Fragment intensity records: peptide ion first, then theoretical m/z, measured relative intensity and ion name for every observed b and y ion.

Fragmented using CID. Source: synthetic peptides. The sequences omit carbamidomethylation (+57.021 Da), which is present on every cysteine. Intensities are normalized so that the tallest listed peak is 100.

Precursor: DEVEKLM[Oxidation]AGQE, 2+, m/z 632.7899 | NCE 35
[861.402, 100%] = b7
[921.435, 59%] = y8
[404.178, 49%] = y4
[559.263, 47%] = b10^2
[601.283, 44%] = b5
[792.392, 44%] = y7
[932.439, 44%] = b8
[510.755, 43%] = y9^2
[551.213, 41%] = y5
[245.077, 35%] = b2
[664.297, 30%] = y6
[989.461, 29%] = b9
[473.188, 28%] = b4
[1020.503, 28%] = y9
[714.367, 27%] = b6
[344.145, 21%] = b3
[1117.519, 16%] = b10
[333.140, 14%] = y3
[276.119, 8%] = y2
[575.276, 5%] = y10^2
[495.234, 4%] = b9^2
[466.723, 2%] = b8^2

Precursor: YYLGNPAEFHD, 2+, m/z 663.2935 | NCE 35
[999.453, 100%] = y9
[715.305, 87%] = y6
[886.369, 76%] = y8
[327.134, 52%] = b2
[611.282, 26%] = b5
[829.348, 24%] = y7
[500.230, 19%] = y9^2
[596.775, 16%] = b10^2
[440.218, 15%] = b3
[581.762, 15%] = y10^2
[418.172, 14%] = y3
[547.215, 11%] = y4
[497.239, 9%] = b4
[908.415, 7%] = b8
[618.252, 6%] = y5
[415.177, 4%] = y7^2
[779.372, 4%] = b7
[271.104, 2%] = y2
[443.688, 2%] = y8^2
[708.335, 2%] = b6
[1055.483, 2%] = b9
[1162.516, 1%] = y10

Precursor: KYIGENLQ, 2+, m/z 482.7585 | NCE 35
[818.441, 100%] = b7
[405.250, 61%] = b3
[591.314, 52%] = b5
[560.267, 50%] = y5
[374.203, 31%] = y3
[673.352, 26%] = y6
[147.076, 25%] = y1
[705.357, 19%] = b6
[292.166, 15%] = b2
[260.160, 14%] = y2
[409.724, 8%] = b7^2
[462.271, 8%] = b4
[503.246, 4%] = y4
[353.182, 1%] = b6^2
[836.415, 1%] = y7

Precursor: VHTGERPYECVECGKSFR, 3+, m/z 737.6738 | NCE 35
[729.328, 100%] = b12^2
[717.811, 91%] = y11^2
[987.943, 85%] = y16^2
[937.420, 25%] = y15^2
[664.806, 15%] = b11^2
[237.135, 8%] = b2
[680.347, 8%] = b6
[594.336, 5%] = y5
[615.272, 5%] = b10^2
[844.388, 5%] = y13^2
[883.409, 5%] = y7
[377.687, 4%] = y6^2
[409.219, 4%] = y3
[338.182, 3%] = b3
[754.366, 3%] = y6
[809.343, 3%] = b13^2
[945.417, 3%] = b16^2
[982.477, 3%] = y8
[442.208, 2%] = y7^2
[470.735, 2%] = b8^2
[524.246, 2%] = b5
[535.257, 2%] = b9^2
[537.314, 2%] = y4
[571.758, 2%] = y9^2
[766.337, 2%] = y12^2
[837.854, 2%] = b14^2
[901.901, 2%] = b15^2
[908.909, 2%] = y14^2
[940.464, 2%] = b8
[1018.951, 2%] = b17^2
[1142.508, 2%] = y9
[1328.605, 2%] = b11
[322.187, 1%] = y2
[491.742, 1%] = y8^2
[777.400, 1%] = b7
[1229.537, 1%] = b10
[1271.551, 1%] = y10

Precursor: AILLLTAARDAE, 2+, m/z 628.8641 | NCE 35
[555.338, 100%] = b11^2
[519.819, 41%] = b10^2
[1109.668, 38%] = b11
[561.263, 36%] = y5
[733.348, 36%] = y7
[490.226, 27%] = y4
[923.604, 27%] = b9
[524.381, 23%] = b5
[846.432, 20%] = y8
[1038.631, 20%] = b10
[411.297, 16%] = b4
[696.465, 16%] = b7
[767.503, 16%] = b8
[298.213, 12%] = b3
[462.305, 11%] = b9^2
[334.124, 8%] = y3
[593.346, 7%] = y11^2
[219.098, 6%] = y2
[959.516, 6%] = y9
[536.803, 5%] = y10^2
[480.261, 4%] = y9^2
[1072.600, 3%] = y10
[185.128, 2%] = b2
[367.177, 2%] = y7^2
[316.654, 1%] = y6^2
[423.719, 1%] = y8^2

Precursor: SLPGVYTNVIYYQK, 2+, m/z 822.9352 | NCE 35
[722.877, 100%] = y12^2
[1191.604, 8%] = y9
[601.298, 7%] = y4
[714.382, 6%] = y5
[1028.541, 3%] = y8
[1044.572, 3%] = b10
[438.235, 2%] = y3
[454.266, 2%] = b5
[813.451, 2%] = y6
[927.493, 2%] = y7
[1207.636, 1%] = b11
[1444.747, 1%] = y12

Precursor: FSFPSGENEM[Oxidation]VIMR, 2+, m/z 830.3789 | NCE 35
[639.794, 100%] = y11^2
[713.329, 50%] = y12^2
[1278.582, 19%] = y11
[908.433, 7%] = y7
[1094.497, 6%] = y9
[1181.529, 5%] = y10
[419.243, 4%] = y3
[518.312, 3%] = y4
[794.390, 3%] = y6
[306.159, 2%] = y2
[665.347, 2%] = y5
[752.325, 2%] = b7
[756.845, 2%] = y13^2
[1037.475, 2%] = y8
[1241.514, 2%] = b11
[1354.598, 2%] = b12
[1485.639, 2%] = b13

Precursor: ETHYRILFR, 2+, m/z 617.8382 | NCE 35
[553.317, 100%] = y8^2
[1060.557, 26%] = b8
[502.793, 24%] = y7^2
[531.220, 18%] = b4
[687.321, 17%] = b5
[548.355, 15%] = y4
[435.271, 9%] = y3
[322.187, 8%] = y2
[175.119, 6%] = y1
[457.248, 6%] = b7^2
[800.405, 6%] = b6
[867.520, 6%] = y6
[913.489, 6%] = b7
[368.156, 5%] = b3
[400.706, 5%] = b6^2
[434.264, 5%] = y6^2
[344.164, 2%] = b5^2
[352.732, 2%] = y5^2

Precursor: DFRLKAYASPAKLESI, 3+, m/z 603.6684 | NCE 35
[757.445, 100%] = y7
[795.936, 73%] = b14^2
[844.477, 44%] = y8
[526.780, 35%] = b9^2
[731.420, 35%] = b6
[839.452, 32%] = b15^2
[379.226, 31%] = y7^2
[660.393, 30%] = y6
[483.264, 23%] = b8^2
[915.515, 17%] = y9
[674.872, 15%] = b12^2
[447.745, 13%] = b7^2
[539.793, 11%] = y10^2
[965.520, 11%] = b8
[219.134, 10%] = y2
[419.204, 8%] = b3
[422.742, 8%] = y8^2
[532.288, 8%] = b4
[610.825, 8%] = b11^2
[1052.552, 8%] = b9
[589.356, 7%] = y5
[773.951, 6%] = y14^2
[366.214, 4%] = b6^2
[575.311, 4%] = y11^2
[894.483, 4%] = b7
[330.700, 3%] = y6^2
[461.261, 3%] = y4
[695.901, 3%] = y13^2
[1078.578, 3%] = y10
[348.177, 1%] = y3

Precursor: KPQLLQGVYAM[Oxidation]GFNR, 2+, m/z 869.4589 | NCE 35
[805.411, 100%] = y14^2
[1030.477, 92%] = y9
[1158.536, 64%] = y10
[580.382, 47%] = b5
[708.440, 47%] = b6
[1271.620, 39%] = y11
[1384.704, 33%] = y12
[711.324, 25%] = y6
[874.388, 25%] = y7
[1027.594, 22%] = b9
[1512.763, 19%] = y13
[493.252, 17%] = y4
[640.287, 17%] = y5
[765.462, 17%] = b7
[1098.631, 17%] = b10
[467.298, 14%] = b4
[973.456, 14%] = y8
[1245.666, 11%] = b11
[1449.756, 11%] = b13
[354.214, 8%] = b3
[692.856, 8%] = y12^2
[725.382, 8%] = b13^2
[756.885, 8%] = y13^2
[1563.799, 8%] = b14
[623.337, 6%] = b11^2
[1609.816, 6%] = y14
[864.530, 3%] = b8